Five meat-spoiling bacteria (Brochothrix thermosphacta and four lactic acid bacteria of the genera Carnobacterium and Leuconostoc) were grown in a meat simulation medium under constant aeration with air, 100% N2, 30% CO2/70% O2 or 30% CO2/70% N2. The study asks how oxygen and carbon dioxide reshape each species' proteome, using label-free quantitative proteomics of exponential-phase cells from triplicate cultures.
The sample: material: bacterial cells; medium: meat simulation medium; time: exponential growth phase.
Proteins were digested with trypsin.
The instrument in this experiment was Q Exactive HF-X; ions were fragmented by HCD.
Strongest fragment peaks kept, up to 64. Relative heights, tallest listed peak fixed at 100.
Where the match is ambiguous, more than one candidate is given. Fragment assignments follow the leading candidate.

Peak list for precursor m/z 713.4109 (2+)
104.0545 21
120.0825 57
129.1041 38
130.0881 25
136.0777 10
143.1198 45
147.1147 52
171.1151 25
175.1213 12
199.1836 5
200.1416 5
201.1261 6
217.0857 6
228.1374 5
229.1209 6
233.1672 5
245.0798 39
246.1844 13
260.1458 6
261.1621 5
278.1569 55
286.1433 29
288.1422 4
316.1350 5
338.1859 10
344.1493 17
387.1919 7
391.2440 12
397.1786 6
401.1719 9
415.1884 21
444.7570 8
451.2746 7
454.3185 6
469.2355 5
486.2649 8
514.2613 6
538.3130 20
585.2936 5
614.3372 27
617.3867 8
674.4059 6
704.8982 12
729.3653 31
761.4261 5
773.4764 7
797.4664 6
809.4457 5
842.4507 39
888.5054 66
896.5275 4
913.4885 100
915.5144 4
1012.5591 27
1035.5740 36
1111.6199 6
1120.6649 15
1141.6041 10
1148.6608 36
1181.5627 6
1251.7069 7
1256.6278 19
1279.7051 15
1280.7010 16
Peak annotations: 147.1147 y1 | 278.1569 y2 | 391.2440 y3 | 538.3130 y4 | 454.3185 b4 | 617.3867 b5 | 674.4059 b6 | 773.4764 b7 | 888.5054 b8 | 444.7570 b8^2 | 1035.5740 b9 | 1148.6608 b10 | 1279.7051 b11 | 129.1041 y1-H2O | 130.0881 y1-NH3 | 260.1458 y2-H2O | 1251.7069 y11-H2O | 1120.6649 a10 | 704.8982 precursor-NH3^2 | 104.0545 imm. M | 120.0825 imm. F | 136.0777 imm. Y | 1280.7010 b11 M+1
Matches:
1) RIALYGVDFLMK | almost certain
Mods: none | Chemical formula: C67H108N16O16S | Calculated monoisotopic mass: 1424.7850 Da | Error: +15.6 ppm | From protein: Formate acetyltransferase (pflB, A0AAW9KBM5) | Position in protein: 176-187 | Protein's organism: Carnobacterium maltaromaticum | Residues whose order the peaks leave open: R1-L4
Looks chimeric with: GIDEVALDYIYR/2 at m/z 713.88, with 171.1151 b2 | 175.1213 y1 | 286.1433 b3 | 338.1859 y2 | 415.1884 b4 | 451.2746 y3 | 514.2613 b5 | 585.2936 b6 | 614.3372 y4 | 729.3653 y5 | 842.4507 y6 | 913.4885 y7 | 1012.5591 y8 | 1141.6041 y9 | 1256.6278 y10